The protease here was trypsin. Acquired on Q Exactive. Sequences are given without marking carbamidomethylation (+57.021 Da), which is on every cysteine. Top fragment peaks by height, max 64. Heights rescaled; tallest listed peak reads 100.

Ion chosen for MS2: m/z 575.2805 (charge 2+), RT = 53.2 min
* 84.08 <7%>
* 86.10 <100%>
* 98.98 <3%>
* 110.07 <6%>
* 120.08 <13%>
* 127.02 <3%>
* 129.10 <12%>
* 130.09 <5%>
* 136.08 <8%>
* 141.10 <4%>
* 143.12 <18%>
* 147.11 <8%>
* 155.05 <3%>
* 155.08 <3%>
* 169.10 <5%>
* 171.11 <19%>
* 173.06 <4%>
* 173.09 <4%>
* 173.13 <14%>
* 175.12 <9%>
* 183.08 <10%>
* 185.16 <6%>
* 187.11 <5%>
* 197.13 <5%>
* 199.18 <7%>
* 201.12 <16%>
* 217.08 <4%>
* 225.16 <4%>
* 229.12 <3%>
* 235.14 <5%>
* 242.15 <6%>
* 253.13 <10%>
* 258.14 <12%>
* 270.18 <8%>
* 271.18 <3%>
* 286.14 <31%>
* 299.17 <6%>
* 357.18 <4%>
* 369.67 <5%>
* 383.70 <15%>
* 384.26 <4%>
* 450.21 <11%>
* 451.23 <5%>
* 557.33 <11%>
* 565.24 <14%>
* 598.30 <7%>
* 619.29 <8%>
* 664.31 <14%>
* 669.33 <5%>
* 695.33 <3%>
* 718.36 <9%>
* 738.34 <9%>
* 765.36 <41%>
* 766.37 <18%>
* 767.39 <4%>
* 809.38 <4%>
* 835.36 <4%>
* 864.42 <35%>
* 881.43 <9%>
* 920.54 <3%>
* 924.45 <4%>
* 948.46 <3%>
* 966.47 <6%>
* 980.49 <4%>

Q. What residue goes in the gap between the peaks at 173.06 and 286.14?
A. Subtraction gives 113.08, which matches the residue mass of leucine or isoleucine (L/I) (113.08).

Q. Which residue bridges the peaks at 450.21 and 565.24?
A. gap=115.03; residue=aspartate (D); residue mass=115.03

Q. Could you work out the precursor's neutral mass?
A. (m/z − 1.00728) × 2 = 1148.546 Da.

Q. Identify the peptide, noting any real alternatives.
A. DGIVTVDMSGR
Reliability: 0.99
Other contenders: none in contention

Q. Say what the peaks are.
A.
- immonium L/I, 86.10
- internal GI-CO, 143.12
- b2-H2O, 155.05
- internal GI, 171.11
- b2, 173.06
- internal VT-CO, 173.13
- y1, 175.12
- internal VT, 201.12
- a3, 258.14
- internal GIV, 270.18
- b3, 286.14
- y4, 450.21
- y5, 565.24
- y6, 664.31
- y7, 765.36
- y8, 864.42